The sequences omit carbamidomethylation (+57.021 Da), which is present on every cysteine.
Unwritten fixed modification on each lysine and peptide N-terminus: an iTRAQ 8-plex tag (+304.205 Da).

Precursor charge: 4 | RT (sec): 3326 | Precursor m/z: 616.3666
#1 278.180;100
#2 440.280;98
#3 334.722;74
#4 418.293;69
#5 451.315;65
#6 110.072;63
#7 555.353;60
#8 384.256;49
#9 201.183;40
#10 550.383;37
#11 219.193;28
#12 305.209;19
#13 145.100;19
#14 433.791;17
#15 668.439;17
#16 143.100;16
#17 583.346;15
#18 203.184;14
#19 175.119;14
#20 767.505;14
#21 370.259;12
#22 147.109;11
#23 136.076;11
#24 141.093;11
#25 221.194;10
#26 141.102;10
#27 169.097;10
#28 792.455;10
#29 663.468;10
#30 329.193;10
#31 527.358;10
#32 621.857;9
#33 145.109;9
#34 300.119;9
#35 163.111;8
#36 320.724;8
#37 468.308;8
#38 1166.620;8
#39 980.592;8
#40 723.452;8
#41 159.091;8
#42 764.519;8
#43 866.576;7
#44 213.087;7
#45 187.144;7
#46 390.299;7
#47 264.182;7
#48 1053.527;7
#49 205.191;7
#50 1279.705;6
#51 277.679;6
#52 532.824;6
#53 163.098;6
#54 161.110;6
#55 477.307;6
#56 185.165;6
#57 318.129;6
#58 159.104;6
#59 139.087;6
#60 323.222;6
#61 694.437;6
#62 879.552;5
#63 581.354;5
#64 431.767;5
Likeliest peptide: IIGATNRPDIIDPAILRPGR
Assignment confidence: 70%
Neutral mass: 2461.437 Da
Assignments: y1 at 175.119, y3 at 329.193, y8 at 879.552, y8(2+) at 440.280, b1 at 418.293, b9(2+) at 621.857, b12(2+) at 792.455, y5-NH3 at 581.354, y6-NH3 at 694.437, y8-NH3(2+) at 431.767, a1 at 390.299

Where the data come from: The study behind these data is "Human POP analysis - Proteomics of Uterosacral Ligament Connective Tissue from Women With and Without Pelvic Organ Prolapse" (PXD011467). Organism(s): Homo sapiens. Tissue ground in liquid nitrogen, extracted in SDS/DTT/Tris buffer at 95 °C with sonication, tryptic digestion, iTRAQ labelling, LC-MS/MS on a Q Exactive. Conditions of this sample: material: uterosacral ligament connective tissue. The protein sample was treated with trypsin for digestion. Spectra from Q Exactive.